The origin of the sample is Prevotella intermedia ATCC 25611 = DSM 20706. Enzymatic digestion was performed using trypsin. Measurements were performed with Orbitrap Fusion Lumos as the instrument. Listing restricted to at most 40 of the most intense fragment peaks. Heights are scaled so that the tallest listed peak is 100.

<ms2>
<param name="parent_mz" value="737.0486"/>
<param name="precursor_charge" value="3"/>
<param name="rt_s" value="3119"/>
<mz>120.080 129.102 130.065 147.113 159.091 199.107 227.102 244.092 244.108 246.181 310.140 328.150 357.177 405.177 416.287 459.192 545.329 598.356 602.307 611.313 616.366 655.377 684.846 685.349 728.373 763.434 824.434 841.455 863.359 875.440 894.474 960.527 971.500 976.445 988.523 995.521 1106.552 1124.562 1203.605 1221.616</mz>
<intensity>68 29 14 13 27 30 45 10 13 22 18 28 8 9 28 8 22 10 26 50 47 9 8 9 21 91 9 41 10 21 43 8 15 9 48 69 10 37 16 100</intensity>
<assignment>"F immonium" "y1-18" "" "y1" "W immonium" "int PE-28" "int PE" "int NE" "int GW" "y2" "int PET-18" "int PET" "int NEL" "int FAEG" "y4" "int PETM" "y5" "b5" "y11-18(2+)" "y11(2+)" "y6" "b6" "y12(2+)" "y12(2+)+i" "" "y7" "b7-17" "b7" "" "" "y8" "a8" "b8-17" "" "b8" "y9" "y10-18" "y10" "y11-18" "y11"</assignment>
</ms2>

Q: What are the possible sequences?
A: IKNELGWFPETMFAEGIVK
Chance of being right: 99%

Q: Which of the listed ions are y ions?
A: y1, y2, y4, y5, y6, y7, y8, y9, y10, y11 and y12.

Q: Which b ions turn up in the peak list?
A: b5, b6, b7 and b8.